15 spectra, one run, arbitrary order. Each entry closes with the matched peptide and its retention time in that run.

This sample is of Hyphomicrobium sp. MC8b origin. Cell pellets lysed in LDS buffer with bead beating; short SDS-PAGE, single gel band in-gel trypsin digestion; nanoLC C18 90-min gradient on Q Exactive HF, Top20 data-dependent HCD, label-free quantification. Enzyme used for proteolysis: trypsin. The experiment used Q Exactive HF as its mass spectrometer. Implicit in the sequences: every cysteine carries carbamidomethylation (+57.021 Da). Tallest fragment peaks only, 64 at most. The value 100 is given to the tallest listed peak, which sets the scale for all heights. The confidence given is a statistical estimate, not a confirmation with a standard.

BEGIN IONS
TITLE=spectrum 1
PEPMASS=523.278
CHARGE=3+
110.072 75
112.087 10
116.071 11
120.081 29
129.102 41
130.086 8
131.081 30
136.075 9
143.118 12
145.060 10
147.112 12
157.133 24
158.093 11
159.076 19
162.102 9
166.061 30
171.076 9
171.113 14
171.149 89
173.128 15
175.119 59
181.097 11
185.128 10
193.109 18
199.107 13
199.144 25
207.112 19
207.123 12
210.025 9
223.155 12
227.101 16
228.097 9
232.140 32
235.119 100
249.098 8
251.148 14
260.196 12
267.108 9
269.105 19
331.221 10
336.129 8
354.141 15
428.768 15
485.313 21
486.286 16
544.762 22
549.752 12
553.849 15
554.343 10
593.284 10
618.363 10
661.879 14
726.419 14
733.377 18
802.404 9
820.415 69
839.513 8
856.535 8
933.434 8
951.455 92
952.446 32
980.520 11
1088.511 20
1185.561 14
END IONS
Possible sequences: {"VVALPHMSSATIEGR": "confident"}
Ion assignments:
ion	m/z
y1	175.119
y2	232.140
y3++	181.097
y7	733.377
y8	820.415
y9	951.455
y10	1088.511
y10++	544.762
y11	1185.561
y11++	593.284
b2	199.144
y1-NH3	158.093
y8-H2O	802.404
y9-H2O	933.434
a2	171.149
internal SA-CO	131.081
internal VA-CO	143.118
internal AL-CO	157.133
internal SA	159.076
internal VA	171.113
internal AL	185.128
internal PH-CO	207.123
internal PH	235.119
internal HM	269.105
Imm-H	110.072
Imm-R-NH3	112.087
RT (min): 47.0

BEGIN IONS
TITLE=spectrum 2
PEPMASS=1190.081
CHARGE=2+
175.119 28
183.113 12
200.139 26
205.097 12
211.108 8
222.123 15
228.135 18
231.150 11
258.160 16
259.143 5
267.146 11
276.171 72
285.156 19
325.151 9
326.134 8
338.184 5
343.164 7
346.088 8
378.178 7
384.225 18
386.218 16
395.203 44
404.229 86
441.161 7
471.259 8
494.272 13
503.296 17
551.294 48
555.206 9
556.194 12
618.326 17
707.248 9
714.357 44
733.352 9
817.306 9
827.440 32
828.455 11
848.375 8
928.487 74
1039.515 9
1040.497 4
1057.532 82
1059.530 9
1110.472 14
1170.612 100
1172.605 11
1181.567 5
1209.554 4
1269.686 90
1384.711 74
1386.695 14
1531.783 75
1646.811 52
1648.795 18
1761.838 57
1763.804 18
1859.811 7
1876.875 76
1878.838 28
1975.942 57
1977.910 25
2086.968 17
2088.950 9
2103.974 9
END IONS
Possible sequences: {"FKQVDDDFDVIETLYGVGYR": "confident"}
Ion assignments:
ion	m/z
y1	175.119
y2	338.184
y3	395.203
y4	494.272
y5	551.294
y6	714.357
y7	827.440
y8	928.487
y9	1057.532
y10	1170.612
y11	1269.686
y12	1384.711
y13	1531.783
y14	1646.811
y15	1761.838
y16	1876.875
y17	1975.942
y18	2103.974
b2	276.171
b3	404.229
b4	503.296
b5	618.326
b6	733.352
b7	848.375
b9	1110.472
b10	1209.554
y3-NH3	378.178
y9-H2O	1039.515
y9-NH3	1040.497
y18-NH3	2086.968
b2-H2O	258.160
b2-NH3	259.143
b3-H2O	386.218
b14-NH3	1648.795
p-NH3++	1181.567
internal QV-CO	200.139
internal QV	228.135
internal QVD	343.164
internal DDD	346.088
internal KQVD	471.259
RT (min): 82.1

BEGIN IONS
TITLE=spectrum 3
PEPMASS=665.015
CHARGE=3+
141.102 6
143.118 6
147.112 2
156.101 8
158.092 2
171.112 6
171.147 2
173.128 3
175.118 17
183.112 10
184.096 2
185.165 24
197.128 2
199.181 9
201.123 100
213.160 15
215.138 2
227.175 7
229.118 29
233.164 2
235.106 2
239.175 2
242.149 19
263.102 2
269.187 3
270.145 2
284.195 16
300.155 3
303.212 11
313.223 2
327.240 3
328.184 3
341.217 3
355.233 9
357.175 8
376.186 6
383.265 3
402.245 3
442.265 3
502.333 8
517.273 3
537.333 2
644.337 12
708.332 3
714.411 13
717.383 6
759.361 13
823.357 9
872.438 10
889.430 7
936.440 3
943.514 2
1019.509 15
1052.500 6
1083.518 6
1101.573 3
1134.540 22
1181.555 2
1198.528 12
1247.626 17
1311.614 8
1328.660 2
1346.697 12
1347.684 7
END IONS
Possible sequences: {"DLAGLIVIDFIDM(ox)EEKR": "confident"}
Ion assignments:
ion	m/z
y1	175.118
y2	303.212
y5	708.332
y6	823.357
y7	936.440
y8	1083.518
y9	1198.528
y10	1311.614
b2	229.118
b3	300.155
b4	357.175
y1-NH3	158.092
y5-CH4SO	644.337
y6-CH4SO	759.361
y7-CH4SO	872.438
y8-CH4SO	1019.509
y9-CH4SO	1134.540
y10-CH4SO	1247.626
y11-CH4SO	1346.697
a2	201.123
internal LAG	242.149
internal GLI	284.195
internal VID	328.184
internal LAGL	355.233
internal IDF	376.186
internal GLIV	383.265
RT (min): 88.0

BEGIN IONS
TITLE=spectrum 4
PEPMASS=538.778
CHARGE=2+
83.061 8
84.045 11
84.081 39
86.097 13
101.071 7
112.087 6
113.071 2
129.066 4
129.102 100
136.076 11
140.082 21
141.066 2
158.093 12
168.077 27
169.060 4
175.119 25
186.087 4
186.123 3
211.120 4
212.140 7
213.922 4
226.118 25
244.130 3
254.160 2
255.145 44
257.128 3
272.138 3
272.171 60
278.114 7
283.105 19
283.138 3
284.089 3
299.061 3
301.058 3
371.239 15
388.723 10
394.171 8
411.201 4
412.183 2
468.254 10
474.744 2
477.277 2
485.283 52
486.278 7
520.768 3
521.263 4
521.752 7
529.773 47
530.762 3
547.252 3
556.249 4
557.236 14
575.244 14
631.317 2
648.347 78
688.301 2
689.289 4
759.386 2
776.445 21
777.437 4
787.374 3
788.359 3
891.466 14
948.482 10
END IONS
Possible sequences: {"QGDKYNVPR": "confident"}
Ion assignments:
ion	m/z
y1	175.119
y2	272.171
y3	371.239
y4	485.283
y5	648.347
y6	776.445
y6++	388.723
y7	891.466
y8	948.482
y8++	474.744
b2	186.087
y2-H2O	254.160
y2-NH3	255.145
y4-NH3	468.254
y5-NH3	631.317
b2-H2O	168.077
b2-NH3	169.060
b3-H2O	283.105
b3-NH3	284.089
b4-H2O	411.201
b4-NH3	412.183
b5-NH3	575.244
b6-H2O	688.301
b6-NH3	689.289
b7-H2O	787.374
b7-NH3	788.359
a1	101.071
a2	158.093
p-H2O++	529.773
internal DK	244.130
internal YN	278.114
Imm-Q-NH3	84.045
Imm-K-NH3	84.081
Imm-R-NH3	112.087
Imm-Y	136.076
RT (min): 12.7

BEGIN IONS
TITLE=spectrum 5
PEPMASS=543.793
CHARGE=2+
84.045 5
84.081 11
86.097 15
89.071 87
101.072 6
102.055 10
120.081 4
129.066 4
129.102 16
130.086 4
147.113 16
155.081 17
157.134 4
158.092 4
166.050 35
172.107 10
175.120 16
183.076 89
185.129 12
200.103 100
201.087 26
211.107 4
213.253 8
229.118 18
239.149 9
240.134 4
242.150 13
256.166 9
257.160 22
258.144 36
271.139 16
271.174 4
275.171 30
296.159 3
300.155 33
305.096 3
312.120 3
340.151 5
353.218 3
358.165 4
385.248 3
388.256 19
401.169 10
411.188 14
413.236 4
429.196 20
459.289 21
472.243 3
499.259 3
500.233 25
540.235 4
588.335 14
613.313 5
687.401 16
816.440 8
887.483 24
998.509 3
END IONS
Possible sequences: {"AQAEVEAIQK": "confident"}
Ion assignments:
ion	m/z
y1	147.113
y2	275.171
y3	388.256
y4	459.289
y5	588.335
y6	687.401
y7	816.440
y8	887.483
b2	200.103
b3	271.139
y1-H2O	129.102
y1-NH3	130.086
y2-H2O	257.160
y2-NH3	258.144
y9-NH3	998.509
b2-NH3	183.076
a2	172.107
internal AI-CO	157.134
internal AI	185.129
internal AE	201.087
internal EV-H2O	211.107
internal EV	229.118
internal IQ	242.150
internal AEV	300.155
internal VEAI	413.236
internal AEVE	429.196
Imm-E-H2O	84.045
Imm-K-NH3	84.081
Imm-L/I	86.097
Imm-Q	101.072
Imm-E	102.055
RT (min): 21.4

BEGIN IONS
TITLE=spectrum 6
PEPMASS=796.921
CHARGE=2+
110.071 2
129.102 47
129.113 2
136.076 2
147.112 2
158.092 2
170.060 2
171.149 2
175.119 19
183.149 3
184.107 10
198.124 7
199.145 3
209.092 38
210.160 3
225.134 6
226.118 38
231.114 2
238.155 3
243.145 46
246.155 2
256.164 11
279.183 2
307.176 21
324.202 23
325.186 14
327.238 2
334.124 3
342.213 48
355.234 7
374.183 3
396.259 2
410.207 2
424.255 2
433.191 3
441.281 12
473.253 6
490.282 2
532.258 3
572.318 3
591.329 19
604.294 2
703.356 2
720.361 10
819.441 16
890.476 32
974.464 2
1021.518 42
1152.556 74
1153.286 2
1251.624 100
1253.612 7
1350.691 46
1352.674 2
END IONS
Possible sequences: {"NKVVMMAVETMIAR": "confident"}
Ion assignments:
ion	m/z
y1	175.119
y2	246.155
y4	490.282
y5	591.329
y6	720.361
y7	819.441
y8	890.476
y9	1021.518
y10	1152.556
y11	1251.624
y12	1350.691
b2	243.145
b3	342.213
b4	441.281
b5	572.318
b6	703.356
y1-NH3	158.092
y4-NH3	473.253
b2-H2O	225.134
b2-NH3	226.118
b3-H2O	324.202
b3-NH3	325.186
b4-NH3	424.255
internal VV-CO	171.149
internal VV	199.145
internal VM	231.114
internal KVV	327.238
internal MMA	334.124
internal VMMA	433.191
Imm-R	129.113
RT (min): 68.5

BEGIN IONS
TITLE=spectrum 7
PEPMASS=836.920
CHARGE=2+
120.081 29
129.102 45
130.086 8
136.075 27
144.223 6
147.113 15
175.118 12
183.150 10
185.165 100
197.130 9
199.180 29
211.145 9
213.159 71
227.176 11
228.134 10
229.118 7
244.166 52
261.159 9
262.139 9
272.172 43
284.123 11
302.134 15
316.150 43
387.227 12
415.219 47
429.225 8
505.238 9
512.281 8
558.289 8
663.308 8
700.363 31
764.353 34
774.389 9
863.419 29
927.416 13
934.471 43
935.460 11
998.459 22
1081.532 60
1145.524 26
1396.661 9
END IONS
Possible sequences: {"IVSDIFAYTSANM(ox)PK": "confident"}
Ion assignments:
ion	m/z
y1	147.113
y2	244.166
y4	505.238
y6	663.308
y7	764.353
y8	927.416
y9	998.459
y10	1145.524
b2	213.159
b4	415.219
y1-H2O	129.102
y1-NH3	130.086
y5-CH4SO	512.281
y7-CH4SO	700.363
y8-CH4SO	863.419
y10-CH4SO	1081.532
y13-CH4SO	1396.661
a2	185.165
internal DI	229.118
internal IF	261.159
internal VSD-H2O	284.123
internal VSD	302.134
internal SDI	316.150
Imm-F	120.081
Imm-Y	136.075
RT (min): 67.0

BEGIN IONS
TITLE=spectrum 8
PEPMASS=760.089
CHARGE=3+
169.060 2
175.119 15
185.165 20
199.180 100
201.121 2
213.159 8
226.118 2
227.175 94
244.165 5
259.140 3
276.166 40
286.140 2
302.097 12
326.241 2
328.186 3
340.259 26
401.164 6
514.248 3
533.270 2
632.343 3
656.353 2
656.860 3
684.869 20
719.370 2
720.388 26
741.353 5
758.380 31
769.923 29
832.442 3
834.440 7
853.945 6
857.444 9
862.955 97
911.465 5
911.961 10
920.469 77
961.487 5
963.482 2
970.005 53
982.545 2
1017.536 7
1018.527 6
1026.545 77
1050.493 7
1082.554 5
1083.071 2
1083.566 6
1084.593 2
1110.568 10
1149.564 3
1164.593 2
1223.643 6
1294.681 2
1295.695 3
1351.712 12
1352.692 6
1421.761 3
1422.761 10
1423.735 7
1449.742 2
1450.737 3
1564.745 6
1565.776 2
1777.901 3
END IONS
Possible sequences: {"IILVDGEVAGALNRVPQAGETR": "confident"}
Ion assignments:
ion	m/z
y1	175.119
y2	276.166
y5	533.270
y7	758.380
y8	857.444
y12++	656.353
y13++	684.869
y14++	720.388
y15++	769.923
y16++	834.440
y17++	862.955
y18++	920.469
y19++	970.005
y20++	1026.545
b2	227.175
b3	340.259
y2-NH3	259.140
y7-NH3	741.353
y10-NH3	1110.568
y11-NH3	1223.643
y12-NH3	1294.681
y13-NH3	1351.712
y14-H2O	1421.761
y17-H2O++	853.945
y18-H2O++	911.465
y18-NH3++	911.961
y19-NH3++	961.487
y20-H2O++	1017.536
a2	199.180
internal LV-CO	185.165
internal LV	213.159
internal PQ	226.118
internal GEV	286.140
internal DGE	302.097
internal ILV	326.241
internal LVD	328.186
internal VDGE	401.164
y12++ M+1	656.860
y12-NH3 M+1	1295.695
RT (min): 64.8

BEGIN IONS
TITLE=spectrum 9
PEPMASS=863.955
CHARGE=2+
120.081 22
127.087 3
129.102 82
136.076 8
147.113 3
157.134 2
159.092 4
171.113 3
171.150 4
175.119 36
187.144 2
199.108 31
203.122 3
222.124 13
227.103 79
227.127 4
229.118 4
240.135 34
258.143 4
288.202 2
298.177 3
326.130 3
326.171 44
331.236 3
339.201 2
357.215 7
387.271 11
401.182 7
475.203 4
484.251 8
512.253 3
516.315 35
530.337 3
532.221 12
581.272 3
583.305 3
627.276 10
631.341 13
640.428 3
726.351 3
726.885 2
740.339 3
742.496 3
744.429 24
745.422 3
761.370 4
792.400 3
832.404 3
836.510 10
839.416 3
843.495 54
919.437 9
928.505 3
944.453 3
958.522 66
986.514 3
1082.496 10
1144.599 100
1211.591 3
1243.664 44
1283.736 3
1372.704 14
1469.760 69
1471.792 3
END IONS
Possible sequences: {"EKPEVWDVLDEVIR": "confident"}
Ion assignments:
ion	m/z
y1	175.119
y2	288.202
y3	387.271
y4	516.315
y5	631.341
y6	744.429
y7	843.495
y8	958.522
y9	1144.599
y10	1243.664
y11	1372.704
y12	1469.760
b2	258.143
b5	583.305
b10	1211.591
b2-H2O	240.135
internal PE-CO	199.108
internal PE	227.103
internal EV	229.118
internal PEV	326.171
internal VWD	401.182
internal PEVW	512.253
internal PEVWD	627.276
Imm-W	159.092
RT (min): 82.2

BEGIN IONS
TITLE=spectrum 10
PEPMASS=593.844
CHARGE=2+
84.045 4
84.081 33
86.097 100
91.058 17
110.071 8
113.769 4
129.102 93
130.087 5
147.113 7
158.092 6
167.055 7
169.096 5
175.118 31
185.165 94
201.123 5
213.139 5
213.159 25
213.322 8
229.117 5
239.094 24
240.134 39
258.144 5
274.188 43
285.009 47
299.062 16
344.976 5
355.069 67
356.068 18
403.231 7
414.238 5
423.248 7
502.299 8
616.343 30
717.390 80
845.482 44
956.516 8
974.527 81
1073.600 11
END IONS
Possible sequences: {"IVEKTNVEVR": "confident"}
Ion assignments:
ion	m/z
y1	175.118
y2	274.188
y3	403.231
y4	502.299
y5	616.343
y6	717.390
y7	845.482
y7++	423.248
y8	974.527
y9	1073.600
b2	213.159
y1-NH3	158.092
y7-H2O++	414.238
y8-H2O	956.516
a2	185.165
internal VE-CO	201.123
internal VE	229.117
internal EK-H2O	240.134
internal EK	258.144
Imm-E-H2O	84.045
Imm-K-NH3	84.081
Imm-L/I	86.097
RT (min): 16.0

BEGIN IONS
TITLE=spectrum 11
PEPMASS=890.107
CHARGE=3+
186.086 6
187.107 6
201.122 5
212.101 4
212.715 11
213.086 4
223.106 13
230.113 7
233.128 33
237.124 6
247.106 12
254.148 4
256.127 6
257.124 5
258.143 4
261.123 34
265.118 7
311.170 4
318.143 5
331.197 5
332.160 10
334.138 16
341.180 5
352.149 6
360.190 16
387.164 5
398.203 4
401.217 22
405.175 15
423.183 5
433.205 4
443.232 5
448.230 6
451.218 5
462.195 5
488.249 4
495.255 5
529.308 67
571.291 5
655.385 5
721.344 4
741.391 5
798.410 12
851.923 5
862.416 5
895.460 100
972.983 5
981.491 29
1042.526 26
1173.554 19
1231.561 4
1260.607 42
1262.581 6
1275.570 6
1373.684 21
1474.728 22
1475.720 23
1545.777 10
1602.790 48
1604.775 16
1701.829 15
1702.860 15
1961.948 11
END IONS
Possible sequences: {"VSYTAGQPYVGATLSMFPGPDEPKR": "confident"}
Ion assignments:
ion	m/z
y4	529.308
y6	741.391
y7	798.410
y8	895.460
y8++	448.230
y9	1042.526
y10	1173.554
y11	1260.607
y12	1373.684
y13	1474.728
y14	1545.777
y15	1602.790
y18	1961.948
y18++	981.491
b2	187.107
b4	451.218
y18-NH3++	972.983
b3-H2O	332.160
b4-H2O	433.205
internal GQ	186.086
internal LS	201.122
internal TAG-H2O	212.101
internal PD	213.086
internal TAG	230.113
internal PY-CO	233.128
internal YT-CO	237.124
internal YT-H2O	247.106
internal AGQ	257.124
internal PY	261.123
internal YT	265.118
internal SYT-H2O	334.138
internal SYT	352.149
internal PYV	360.190
internal SYTA	423.183
internal QPYV	488.249
y13 M+1	1475.720
RT (min): 73.4

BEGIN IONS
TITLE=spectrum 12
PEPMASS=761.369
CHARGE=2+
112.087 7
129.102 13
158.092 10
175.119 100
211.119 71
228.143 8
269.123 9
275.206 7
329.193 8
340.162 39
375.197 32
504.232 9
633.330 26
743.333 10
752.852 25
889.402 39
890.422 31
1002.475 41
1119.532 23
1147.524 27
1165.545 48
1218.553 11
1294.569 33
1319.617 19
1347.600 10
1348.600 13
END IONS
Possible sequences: {"AREYLEQQEAER": "confident"}
Ion assignments:
ion	m/z
y1	175.119
y3	375.197
y4	504.232
y7	889.402
y8	1002.475
y9	1165.545
y10	1294.569
b2	228.143
b5	633.330
b7	890.422
b9	1147.524
b10	1218.553
b11	1347.600
y1-NH3	158.092
y6-NH3	743.333
b2-NH3	211.119
b3-NH3	340.162
a3	329.193
a9	1119.532
a11	1319.617
p-NH3++	752.852
Imm-R-NH3	112.087
b11 M+1	1348.600
RT (min): 18.0

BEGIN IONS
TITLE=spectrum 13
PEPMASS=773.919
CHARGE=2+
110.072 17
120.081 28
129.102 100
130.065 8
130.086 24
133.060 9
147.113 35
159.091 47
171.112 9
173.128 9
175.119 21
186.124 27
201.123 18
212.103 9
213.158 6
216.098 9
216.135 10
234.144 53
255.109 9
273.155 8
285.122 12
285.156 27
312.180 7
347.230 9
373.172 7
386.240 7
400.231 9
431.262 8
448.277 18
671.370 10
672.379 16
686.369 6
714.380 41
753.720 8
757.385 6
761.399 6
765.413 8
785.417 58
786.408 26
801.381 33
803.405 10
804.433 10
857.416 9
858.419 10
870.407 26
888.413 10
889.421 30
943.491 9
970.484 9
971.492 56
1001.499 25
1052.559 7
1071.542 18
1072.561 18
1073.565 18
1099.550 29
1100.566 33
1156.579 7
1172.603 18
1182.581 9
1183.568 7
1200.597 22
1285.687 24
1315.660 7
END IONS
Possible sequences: {"DRLSLEAWQTLSK": "confident"}
Ion assignments:
ion	m/z
y1	147.113
y2	234.144
y3	347.230
y4	448.277
b6	714.380
b7	785.417
b8	971.492
b9	1099.550
b10	1200.597
y1-H2O	129.102
y1-NH3	130.086
y2-H2O	216.135
b2-NH3	255.109
b10-H2O	1182.581
b10-NH3	1183.568
a10	1172.603
p-NH3++	765.413
Imm-W	159.091
RT (min): 65.1

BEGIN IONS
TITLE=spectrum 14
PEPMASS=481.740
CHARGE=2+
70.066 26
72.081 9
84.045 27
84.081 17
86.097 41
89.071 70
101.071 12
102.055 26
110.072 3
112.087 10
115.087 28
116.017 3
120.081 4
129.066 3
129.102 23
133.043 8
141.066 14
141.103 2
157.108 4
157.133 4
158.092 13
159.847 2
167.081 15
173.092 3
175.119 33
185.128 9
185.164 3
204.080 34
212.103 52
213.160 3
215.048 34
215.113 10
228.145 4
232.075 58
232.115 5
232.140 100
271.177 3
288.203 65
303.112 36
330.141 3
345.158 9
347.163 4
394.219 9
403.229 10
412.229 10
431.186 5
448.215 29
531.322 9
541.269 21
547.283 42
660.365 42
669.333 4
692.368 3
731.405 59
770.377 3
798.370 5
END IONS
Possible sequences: {"ACALVTDGR": "confident"}
Ion assignments:
ion	m/z
y1	175.119
y2	232.140
y3	347.163
y4	448.215
y5	547.283
y6	660.365
y7	731.405
b2	232.075
b3	303.112
y1-H2O	157.108
y1-NH3	158.092
y2-NH3	215.113
y3-NH3	330.141
y4-NH3	431.186
a2	204.080
internal AL-CO	157.133
internal AL	185.128
internal LV-CO	185.164
internal LV	213.160
internal CAL	345.158
Imm-V	72.081
Imm-L/I	86.097
Imm-R-NH3	112.087
Imm-C(cam)	133.043
RT (min): 22.4

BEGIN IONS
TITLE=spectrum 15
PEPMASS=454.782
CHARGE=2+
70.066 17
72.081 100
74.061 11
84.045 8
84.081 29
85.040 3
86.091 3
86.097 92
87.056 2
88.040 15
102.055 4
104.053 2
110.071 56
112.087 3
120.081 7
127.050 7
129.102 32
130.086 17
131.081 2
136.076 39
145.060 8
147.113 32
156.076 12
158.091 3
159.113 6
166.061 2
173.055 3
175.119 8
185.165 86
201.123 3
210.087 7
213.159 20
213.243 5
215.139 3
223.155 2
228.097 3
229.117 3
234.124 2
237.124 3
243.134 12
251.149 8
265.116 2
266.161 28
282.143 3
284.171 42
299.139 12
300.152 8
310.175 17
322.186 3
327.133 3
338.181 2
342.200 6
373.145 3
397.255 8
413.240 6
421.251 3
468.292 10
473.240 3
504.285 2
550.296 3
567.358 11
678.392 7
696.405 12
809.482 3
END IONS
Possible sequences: {"VLEVAIHK": "confident"}
Ion assignments:
ion	m/z
y1	147.113
y2	284.171
y3	397.255
y4	468.292
y5	567.358
y6	696.405
y7	809.482
b2	213.159
b3	342.200
y1-H2O	129.102
y1-NH3	130.086
y2-H2O	266.161
y6-H2O	678.392
a2	185.165
internal EV-CO	201.123
internal LE-CO	215.139
internal IH-CO	223.155
internal EV	229.117
internal LE	243.134
internal IH	251.149
internal EVA-H2O	282.143
internal EVA	300.152
internal AIH	322.186
internal LEVA	413.240
Imm-V	72.081
Imm-E-H2O	84.045
Imm-K-NH3	84.081
Imm-L/I	86.097
Imm-E	102.055
Imm-H	110.071
RT (min): 26.9